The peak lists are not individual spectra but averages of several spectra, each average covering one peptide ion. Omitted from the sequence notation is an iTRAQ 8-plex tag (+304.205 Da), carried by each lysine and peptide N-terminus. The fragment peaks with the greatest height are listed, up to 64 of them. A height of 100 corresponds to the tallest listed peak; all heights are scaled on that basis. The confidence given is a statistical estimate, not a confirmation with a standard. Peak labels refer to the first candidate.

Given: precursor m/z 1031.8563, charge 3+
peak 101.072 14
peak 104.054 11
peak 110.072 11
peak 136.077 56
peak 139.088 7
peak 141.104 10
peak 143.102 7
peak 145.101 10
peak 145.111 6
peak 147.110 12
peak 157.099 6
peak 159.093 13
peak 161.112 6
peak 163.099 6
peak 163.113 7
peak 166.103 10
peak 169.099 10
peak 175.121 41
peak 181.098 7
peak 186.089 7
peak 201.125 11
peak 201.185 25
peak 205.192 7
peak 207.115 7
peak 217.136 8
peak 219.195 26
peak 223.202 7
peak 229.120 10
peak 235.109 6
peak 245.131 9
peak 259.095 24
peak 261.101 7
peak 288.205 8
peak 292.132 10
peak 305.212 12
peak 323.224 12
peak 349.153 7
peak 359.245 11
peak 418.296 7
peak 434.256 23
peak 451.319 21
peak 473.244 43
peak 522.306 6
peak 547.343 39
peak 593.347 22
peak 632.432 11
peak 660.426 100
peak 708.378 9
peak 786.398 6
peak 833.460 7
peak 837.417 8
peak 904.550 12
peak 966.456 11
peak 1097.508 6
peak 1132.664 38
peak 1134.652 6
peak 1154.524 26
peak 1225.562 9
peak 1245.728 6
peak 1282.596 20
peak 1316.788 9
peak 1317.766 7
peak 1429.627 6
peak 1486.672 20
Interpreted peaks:
y1: 175.121
y2: 288.205
y3: 359.245
y4: 522.306
y5: 593.347
y6: 708.378
y7: 837.417
y8: 966.456
y9: 1097.508
y10: 1154.524
y11: 1225.562
y12: 1282.596
y13: 1429.627
y14: 1486.672
b1: 434.256
b2: 547.343
b3: 660.426
b5: 904.550
b7: 1132.664
b8: 1245.728
b9: 1316.788
a3: 632.432
internal QG: 186.089
internal LD-CO: 201.125
internal AY-CO: 207.115
internal PF-CO: 217.136
internal LD: 229.120
internal AY: 235.109
internal PF: 245.131
internal EE: 259.095
internal YQ: 292.132
internal YQG: 349.153
internal PFLD: 473.244
Imm-Q: 101.072
Imm-M: 104.054
Imm-Y: 136.077
whole tag: 305.212
Putative peptide: ELIPFLDIAYQGFGAGMEEDAYAIR [99%]
Calculated mass: 3092.5472 Da
Cleavages seen: 21 of 24
Taxon: Escherichia coli

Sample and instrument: Species sampled: Escherichia coli. Note that fragmentation was by HCD.